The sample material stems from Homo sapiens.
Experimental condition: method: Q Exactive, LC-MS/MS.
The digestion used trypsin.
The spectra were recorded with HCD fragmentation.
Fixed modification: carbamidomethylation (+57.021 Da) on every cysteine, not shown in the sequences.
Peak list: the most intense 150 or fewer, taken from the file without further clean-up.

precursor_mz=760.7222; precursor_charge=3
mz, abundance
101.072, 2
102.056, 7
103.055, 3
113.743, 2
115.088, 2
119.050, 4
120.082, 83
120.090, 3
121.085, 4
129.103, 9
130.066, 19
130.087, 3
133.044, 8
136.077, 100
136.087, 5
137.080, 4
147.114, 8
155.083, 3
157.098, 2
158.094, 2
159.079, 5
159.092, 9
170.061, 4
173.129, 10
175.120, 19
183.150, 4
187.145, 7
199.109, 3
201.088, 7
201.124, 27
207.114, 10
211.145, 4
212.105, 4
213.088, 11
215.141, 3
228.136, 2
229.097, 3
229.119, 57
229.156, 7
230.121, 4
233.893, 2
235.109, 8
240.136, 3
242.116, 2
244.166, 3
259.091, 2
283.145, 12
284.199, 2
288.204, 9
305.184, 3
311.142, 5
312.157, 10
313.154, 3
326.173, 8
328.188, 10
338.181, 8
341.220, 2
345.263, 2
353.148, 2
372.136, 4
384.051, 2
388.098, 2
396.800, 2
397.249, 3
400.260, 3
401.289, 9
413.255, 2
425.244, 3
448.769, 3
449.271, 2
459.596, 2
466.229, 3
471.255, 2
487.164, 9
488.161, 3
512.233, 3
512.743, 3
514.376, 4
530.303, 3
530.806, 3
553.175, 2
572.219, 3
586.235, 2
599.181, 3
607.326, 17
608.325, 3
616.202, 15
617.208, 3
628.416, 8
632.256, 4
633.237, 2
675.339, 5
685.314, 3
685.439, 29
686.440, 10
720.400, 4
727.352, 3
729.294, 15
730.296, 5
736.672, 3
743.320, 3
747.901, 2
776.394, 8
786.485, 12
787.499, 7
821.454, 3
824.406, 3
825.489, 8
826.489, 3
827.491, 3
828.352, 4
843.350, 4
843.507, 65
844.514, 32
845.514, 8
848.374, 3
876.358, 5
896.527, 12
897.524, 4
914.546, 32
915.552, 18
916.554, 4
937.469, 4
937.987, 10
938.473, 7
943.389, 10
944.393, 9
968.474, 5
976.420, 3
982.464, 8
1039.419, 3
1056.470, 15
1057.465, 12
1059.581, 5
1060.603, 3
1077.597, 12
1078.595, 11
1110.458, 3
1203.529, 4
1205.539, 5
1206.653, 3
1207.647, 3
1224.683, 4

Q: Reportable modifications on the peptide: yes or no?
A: Yes, the following: deamidation on Q2.

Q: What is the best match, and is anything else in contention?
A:
1) VQ(deam)VPNCDEIFYAGTGNLLLR (99%)

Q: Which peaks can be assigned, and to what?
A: 136.077 is imm(Y), 120.082 is imm(F), 843.507 is y8, 229.119 is b2, 844.514 is y8 M+1, 914.546 is y9, 685.439 is y6, 201.124 is a2, 175.120 is y1, 915.552 is y9 M+1, 616.202 is int PNCDE, 1056.470 is b9, 729.294 is int PNCDEI, 896.527 is y9-H2O, 786.485 is y7, 283.145 is int FY-CO, 1057.465 is b9 M+1, 943.389 is b8, 686.440 is y6 M+1, 328.188 is b3, 207.114 is int YA-CO, 288.204 is y2, 401.289 is y3, 487.164 is int PNCD, 944.393 is b8 M+1, 235.109 is int YA, 133.044 is imm(C(cam)), 628.416 is y5, 845.514 is y8 M+2, 326.173 is int Q(deam)VP, 102.056 is imm(E), 730.296 is int PNCDEI M+1, 311.142 is int FY, 968.474 is y17-NH3^2+, 159.079 is int GT, 372.136 is int PNC, 121.085 is imm(F) M+1, 137.080 is imm(Y) M+1, 897.524 is y9-H2O M+1, 230.121 is b2 M+1, 1224.683 is y11, 212.105 is int PN, 514.376 is y4, 916.554 is y9 M+2, 425.244 is b4, 617.208 is int PNCDE M+1, 530.806 is y10-H2O^2+ M+1, 530.303 is y10-H2O^2+, 1207.647 is y11-NH3, 448.769 is y9-H2O^2+, 397.249 is a4, 413.255 is y8-H2O^2+, 449.271 is y9-H2O^2+ M+1, 341.220 is int NLL, 158.094 is y1-NH3, 228.136 is int NL

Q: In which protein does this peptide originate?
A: Coatomer subunit alpha (COPA, P53621), residues 448 to 467.